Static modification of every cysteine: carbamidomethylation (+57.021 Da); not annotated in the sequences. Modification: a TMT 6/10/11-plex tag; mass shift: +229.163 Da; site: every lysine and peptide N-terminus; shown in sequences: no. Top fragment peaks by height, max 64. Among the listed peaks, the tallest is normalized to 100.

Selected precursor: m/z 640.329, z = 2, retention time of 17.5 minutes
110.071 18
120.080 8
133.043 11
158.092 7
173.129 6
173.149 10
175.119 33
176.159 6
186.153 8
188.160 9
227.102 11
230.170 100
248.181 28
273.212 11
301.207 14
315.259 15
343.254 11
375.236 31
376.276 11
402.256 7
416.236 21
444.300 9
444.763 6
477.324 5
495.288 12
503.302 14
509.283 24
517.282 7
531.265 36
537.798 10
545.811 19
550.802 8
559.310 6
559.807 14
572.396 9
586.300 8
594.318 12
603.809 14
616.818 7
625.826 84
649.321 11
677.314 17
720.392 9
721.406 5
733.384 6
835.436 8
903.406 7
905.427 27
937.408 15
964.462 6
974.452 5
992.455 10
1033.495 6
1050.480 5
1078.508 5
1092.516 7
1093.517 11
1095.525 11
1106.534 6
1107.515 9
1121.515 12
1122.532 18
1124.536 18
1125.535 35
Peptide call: ITCQ[+0.9840]GDSLR (0.98)
PTMs: deamidation on Q4
Chemical formula: C49[13C]4H91N14[15N]O19S
Calculated monoisotopic mass: 1278.6441 Da
Matched intensity: 30%
Bonds covered: 6 of 8
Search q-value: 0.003
Protein: Immunoglobulin lambda variable 3-19 (IGLV3-19, P01714)
Location: 39-47
Organism: Homo sapiens
Neutral mass: 1278.643 Da
Residues whose order the peaks leave open: C3-Q4, G5-D6
Peak assignments:
- Imm-C(cam), 133.043
- y1-17, 158.092
- y1, 175.119
- whole tag, 230.170
- a1, 315.259
- b1, 343.254
- y3, 375.236
- b2, 444.300
- b4, 733.384
- b6, 905.427
- y8, 937.408
- a7, 964.462
- b7-18, 974.452
- b7, 992.455

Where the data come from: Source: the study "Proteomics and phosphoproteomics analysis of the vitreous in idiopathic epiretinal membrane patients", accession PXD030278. Sampled organism(s): Homo sapiens. Conditions of this sample: material: vitreous humor. Protease for the digest: trypsin. Measured on Orbitrap Exploris 480 (HCD).